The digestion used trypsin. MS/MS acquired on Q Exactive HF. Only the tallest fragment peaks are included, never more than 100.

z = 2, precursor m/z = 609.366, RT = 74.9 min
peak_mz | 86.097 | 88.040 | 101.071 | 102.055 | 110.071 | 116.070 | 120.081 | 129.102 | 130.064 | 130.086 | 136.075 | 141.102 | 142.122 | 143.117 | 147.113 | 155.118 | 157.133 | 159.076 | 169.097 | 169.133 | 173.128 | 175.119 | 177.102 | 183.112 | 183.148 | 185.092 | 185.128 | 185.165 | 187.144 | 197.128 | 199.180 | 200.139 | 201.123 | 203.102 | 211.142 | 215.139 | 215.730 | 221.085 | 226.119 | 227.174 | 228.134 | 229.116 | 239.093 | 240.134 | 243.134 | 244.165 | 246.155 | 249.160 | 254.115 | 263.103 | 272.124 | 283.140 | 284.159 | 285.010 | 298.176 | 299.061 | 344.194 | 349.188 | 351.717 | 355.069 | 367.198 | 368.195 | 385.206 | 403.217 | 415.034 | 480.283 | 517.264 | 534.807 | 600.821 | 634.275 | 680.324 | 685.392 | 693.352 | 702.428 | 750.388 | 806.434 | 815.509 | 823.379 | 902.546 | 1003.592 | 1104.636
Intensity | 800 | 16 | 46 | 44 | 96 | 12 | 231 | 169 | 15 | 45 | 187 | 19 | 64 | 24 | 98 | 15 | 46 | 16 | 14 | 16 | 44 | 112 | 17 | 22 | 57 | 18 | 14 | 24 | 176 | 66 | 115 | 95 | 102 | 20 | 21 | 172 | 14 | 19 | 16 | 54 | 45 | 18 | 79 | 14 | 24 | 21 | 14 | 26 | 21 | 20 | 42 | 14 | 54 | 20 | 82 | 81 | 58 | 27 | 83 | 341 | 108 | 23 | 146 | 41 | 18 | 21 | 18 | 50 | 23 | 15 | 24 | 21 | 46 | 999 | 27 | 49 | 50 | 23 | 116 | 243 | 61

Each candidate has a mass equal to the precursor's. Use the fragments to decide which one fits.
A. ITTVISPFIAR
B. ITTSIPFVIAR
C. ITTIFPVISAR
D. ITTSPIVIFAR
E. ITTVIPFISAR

Answer: B, ITTSIPFVIAR.

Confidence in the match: high
Peak identities: 86.097 -> imm L/I, 120.081 -> imm F, 157.133 -> int IA-CO, 173.128 -> int SI-CO, 175.119 -> y1, 183.112 -> int SI-H2O, 183.148 -> int IP-CO, 185.092 -> int TT-H2O, 185.128 -> int IA, 187.144 -> a2, 197.128 -> b2-H2O, 201.123 -> int SI, 203.102 -> int TT, 211.142 -> int IP, 215.139 -> b2, 246.155 -> y2, 298.176 -> b3-H2O, 344.194 -> int PFV, 351.717 -> y6(2+), 385.206 -> b4-H2O, 403.217 -> b4, 702.428 -> y6, 815.509 -> y7, 902.546 -> y8, 1003.592 -> y9, 1104.636 -> y10